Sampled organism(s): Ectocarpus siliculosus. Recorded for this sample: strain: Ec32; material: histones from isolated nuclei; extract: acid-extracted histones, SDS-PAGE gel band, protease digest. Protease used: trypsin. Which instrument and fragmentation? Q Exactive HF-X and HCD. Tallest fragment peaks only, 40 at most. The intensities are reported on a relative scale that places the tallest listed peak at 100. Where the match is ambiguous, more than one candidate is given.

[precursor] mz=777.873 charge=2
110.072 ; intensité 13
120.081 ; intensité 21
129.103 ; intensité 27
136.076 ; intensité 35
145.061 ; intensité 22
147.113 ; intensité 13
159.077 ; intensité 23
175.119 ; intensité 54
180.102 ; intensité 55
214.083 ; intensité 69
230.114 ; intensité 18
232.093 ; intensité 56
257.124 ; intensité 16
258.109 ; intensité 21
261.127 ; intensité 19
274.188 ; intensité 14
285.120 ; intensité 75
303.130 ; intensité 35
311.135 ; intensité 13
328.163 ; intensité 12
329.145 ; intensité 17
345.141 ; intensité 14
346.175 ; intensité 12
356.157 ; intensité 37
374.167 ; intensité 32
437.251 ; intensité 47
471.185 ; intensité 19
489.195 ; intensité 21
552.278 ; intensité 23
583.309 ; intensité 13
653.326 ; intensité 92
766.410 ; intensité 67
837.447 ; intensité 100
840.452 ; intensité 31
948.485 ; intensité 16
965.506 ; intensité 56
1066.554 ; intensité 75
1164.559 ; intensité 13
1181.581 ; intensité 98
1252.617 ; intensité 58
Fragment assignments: {"y1": 175.12, "y2": 274.19, "y3": 437.25, "y4": 552.28, "y5": 653.33, "y6": 766.41, "y7": 837.45, "y8": 965.51, "y9": 1066.55, "y10": 1181.58, "y11": 1252.62, "b2": 145.06, "b3": 232.09, "b4": 303.13, "b5": 374.17, "b6": 489.20, "y8-NH3": 948.49, "y10-NH3": 1164.56, "b3-H2O": 214.08, "b4-H2O": 285.12, "b5-H2O": 356.16, "b6-H2O": 471.19, "a5": 346.18, "internal-SA": 159.08, "internal-TQ": 230.11, "internal-AAD": 258.11, "internal-DTQ": 345.14, "imm(Y)": 136.08}
Suggested sequence: SGSAADTQAITDYVR, probability 99%
PTMs: none | Theoretical neutral mass: 1553.7322 Da | Bonds covered: 13 of 14 | Protein match: Proteasome subunit beta (Esi_0208_0005, D7FQT3) | Residues: 66-80 | Neutral mass: 1553.731 Da | Order taken from the database: S1-G2